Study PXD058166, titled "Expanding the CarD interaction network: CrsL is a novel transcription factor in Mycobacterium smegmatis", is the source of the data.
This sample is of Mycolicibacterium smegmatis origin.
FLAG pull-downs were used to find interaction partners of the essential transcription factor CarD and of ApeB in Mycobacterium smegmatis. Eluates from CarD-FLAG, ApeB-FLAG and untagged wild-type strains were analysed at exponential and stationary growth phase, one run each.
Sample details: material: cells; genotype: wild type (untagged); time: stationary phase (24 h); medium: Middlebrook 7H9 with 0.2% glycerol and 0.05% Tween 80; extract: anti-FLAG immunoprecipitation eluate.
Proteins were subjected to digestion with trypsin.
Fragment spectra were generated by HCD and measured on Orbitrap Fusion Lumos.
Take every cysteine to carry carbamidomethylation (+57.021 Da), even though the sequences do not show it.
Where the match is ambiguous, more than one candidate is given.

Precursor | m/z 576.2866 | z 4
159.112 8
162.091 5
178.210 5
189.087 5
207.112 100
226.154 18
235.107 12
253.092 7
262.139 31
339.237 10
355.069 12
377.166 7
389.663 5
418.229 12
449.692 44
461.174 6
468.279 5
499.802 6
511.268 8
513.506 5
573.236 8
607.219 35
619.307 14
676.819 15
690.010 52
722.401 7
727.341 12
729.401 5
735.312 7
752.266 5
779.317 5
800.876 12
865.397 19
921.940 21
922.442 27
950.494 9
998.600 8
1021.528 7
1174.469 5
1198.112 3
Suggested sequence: SFPKIEFTDSEAGAKEFPSSK, confident
PTMs: none
Calculated mass: 2301.1165 Da
Error: +0.3 ppm
Share of listed intensity explained: 60%
Cleavages seen: 10 of 20
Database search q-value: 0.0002
Protein's organism: Mycolicibacterium smegmatis
Measured neutral mass: 2301.117 Da
Order taken from the database: S1-F2, P3-K4, S10-E11, G13-F17, P18-K21
Ions assigned: 207.112 [a(2)] | 690.010 [y(19)^3] | 922.442 [y(17)^2 isotope] | 921.940 [y(17)^2] | 865.397 [y(16)^2] | 226.154 [int(PK)] | 676.819 [b(12)^2] | 619.307 [y(12)^2] | 235.107 [b(2)] | 418.229 [y(4)] | 727.341 [y(14)^2] | 800.876 [y(15)^2] | 339.237 [int(PKI)] | 950.494 [b(8)] | 511.268 [y(10)^2] | 1021.528 [y(10)] | 468.279 [int(PKIE)]